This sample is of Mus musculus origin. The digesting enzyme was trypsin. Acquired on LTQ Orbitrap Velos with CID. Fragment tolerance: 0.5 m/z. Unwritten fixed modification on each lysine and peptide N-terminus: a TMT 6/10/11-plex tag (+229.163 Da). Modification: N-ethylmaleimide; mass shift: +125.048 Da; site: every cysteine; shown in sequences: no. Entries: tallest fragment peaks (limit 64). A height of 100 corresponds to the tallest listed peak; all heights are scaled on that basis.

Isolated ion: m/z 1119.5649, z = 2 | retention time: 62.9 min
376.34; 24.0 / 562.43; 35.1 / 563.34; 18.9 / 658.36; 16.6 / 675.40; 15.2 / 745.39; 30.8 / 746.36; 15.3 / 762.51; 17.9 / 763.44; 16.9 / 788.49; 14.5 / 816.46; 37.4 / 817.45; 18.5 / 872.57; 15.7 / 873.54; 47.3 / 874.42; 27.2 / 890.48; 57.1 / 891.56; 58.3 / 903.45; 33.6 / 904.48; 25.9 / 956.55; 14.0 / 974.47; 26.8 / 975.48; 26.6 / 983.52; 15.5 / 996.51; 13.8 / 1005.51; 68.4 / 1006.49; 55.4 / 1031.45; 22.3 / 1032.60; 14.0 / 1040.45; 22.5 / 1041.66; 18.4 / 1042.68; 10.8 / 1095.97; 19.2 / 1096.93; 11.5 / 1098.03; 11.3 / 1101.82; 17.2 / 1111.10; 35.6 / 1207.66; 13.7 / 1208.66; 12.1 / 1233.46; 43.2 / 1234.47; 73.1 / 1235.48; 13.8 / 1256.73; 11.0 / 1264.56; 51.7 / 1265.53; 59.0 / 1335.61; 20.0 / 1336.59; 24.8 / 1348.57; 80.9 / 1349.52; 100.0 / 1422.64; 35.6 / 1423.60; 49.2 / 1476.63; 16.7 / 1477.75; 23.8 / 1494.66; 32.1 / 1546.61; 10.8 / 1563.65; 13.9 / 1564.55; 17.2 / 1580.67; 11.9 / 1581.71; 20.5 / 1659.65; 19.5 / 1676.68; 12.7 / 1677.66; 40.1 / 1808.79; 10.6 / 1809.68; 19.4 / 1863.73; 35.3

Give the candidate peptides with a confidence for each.
* SLCSASAGSDDQSLWK (99%)

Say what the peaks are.
  376.34 y1
  562.43 y2
  658.36 b3
  675.40 y3
  745.39 b4
  746.36 b4 iso1
  762.51 y4
  788.49 a5
  816.46 b5
  817.45 b5 iso1
  872.57 y5-H2O
  890.48 y5
  903.45 b6
  956.55 b7-H2O
  974.47 b7
  1005.51 y6
  1006.49 y6 iso1
  1031.45 b8
  1032.60 b8 iso1
  1207.66 y8
  1208.66 y8 iso1
  1233.46 b10
  1264.56 y9
  1335.61 y10
  1348.57 b11
  1422.64 y11
  1476.63 b12
  1546.61 b13-NH3
  1563.65 b13
  1580.67 y13
  1659.65 b14-NH3
  1676.68 b14
  1808.79 y14

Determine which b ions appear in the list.
b3, b4, b5, b6, b7, b8, b10, b11, b12, b13 and b14.

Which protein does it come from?
Stromal interaction molecule 1 (Stim1, A0A1B0GQZ3), residues 175 to 190.

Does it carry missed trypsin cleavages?
No, none.